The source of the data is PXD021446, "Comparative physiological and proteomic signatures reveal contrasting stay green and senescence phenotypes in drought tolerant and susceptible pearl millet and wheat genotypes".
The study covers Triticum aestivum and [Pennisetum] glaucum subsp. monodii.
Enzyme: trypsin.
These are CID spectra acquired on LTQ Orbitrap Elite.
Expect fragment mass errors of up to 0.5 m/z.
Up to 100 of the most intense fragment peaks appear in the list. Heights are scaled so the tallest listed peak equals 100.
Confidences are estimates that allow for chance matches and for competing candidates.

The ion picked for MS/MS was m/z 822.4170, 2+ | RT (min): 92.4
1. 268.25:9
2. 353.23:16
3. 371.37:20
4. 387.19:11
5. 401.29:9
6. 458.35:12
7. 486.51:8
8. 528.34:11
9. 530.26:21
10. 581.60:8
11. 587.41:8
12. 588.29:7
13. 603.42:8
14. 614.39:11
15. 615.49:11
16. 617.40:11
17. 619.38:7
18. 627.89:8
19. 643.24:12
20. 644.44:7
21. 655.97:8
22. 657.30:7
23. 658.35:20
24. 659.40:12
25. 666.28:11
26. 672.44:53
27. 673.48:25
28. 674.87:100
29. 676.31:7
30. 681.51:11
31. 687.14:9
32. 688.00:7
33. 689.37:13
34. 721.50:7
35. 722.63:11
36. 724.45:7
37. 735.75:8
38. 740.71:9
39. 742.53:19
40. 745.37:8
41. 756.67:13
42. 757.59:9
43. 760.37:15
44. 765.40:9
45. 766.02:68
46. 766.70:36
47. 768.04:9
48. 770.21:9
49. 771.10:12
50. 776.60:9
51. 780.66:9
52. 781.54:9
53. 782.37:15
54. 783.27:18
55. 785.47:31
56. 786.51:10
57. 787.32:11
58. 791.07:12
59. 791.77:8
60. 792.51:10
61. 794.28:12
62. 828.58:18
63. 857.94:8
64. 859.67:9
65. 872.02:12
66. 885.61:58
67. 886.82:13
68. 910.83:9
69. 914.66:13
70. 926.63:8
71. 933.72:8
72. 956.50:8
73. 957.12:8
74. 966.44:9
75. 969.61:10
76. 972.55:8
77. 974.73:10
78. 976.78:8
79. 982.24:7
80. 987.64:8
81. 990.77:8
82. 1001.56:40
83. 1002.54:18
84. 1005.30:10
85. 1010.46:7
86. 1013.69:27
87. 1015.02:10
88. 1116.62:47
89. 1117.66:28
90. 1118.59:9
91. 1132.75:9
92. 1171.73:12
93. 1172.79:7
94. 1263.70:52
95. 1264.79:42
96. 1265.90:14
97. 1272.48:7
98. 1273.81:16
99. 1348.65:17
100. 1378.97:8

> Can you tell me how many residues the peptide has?
It contains 15 residues.

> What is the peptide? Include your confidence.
{"LPGIFDSEIGEDVPR": "99%"}

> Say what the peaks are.
766.02 y14^2, 672.44 y6, 1263.70 y11, 1116.62 y10, 1264.79 y11 isotope, 1001.56 y9, 785.47 y7, 1117.66 y10 isotope, 673.48 y6 isotope, 371.37 y3, 1002.54 y9 isotope, 1273.81 b12, 914.66 y8, 615.49 y5 or a6, 528.34 b5, 786.51 y7 isotope, 268.25 b3, 972.55 b9, 486.51 y4

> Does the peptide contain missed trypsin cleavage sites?
No site was missed.